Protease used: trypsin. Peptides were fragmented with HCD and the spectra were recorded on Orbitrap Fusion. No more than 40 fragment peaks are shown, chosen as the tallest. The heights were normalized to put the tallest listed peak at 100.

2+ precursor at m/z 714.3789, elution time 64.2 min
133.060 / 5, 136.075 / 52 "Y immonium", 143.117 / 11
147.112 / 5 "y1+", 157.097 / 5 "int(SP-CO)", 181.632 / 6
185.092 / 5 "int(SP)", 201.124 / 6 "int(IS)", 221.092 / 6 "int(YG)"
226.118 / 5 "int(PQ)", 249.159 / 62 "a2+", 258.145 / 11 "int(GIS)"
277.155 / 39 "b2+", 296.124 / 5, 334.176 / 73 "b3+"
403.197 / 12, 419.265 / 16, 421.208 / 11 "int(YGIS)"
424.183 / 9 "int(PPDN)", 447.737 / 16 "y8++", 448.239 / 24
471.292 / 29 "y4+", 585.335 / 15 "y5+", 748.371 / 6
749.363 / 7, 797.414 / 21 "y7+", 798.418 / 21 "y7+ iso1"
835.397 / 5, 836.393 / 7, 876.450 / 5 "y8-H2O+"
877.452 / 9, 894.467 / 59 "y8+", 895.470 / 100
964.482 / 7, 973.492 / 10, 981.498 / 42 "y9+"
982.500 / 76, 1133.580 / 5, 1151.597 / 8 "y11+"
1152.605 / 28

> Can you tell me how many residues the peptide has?
13 residues in total.

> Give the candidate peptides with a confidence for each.
LYGISPPDNPQVK - very high

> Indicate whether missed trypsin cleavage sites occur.
Zero.

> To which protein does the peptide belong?
Pre-mRNA-processing-splicing factor 8A (PRP8A, Q9SSD2), residues 2152 to 2164; number of other genes with the same peptide: 6.

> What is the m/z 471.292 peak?
m/z 471.292 corresponds to y4+, i.e. the last 4 residues (PQVK), charge 1+.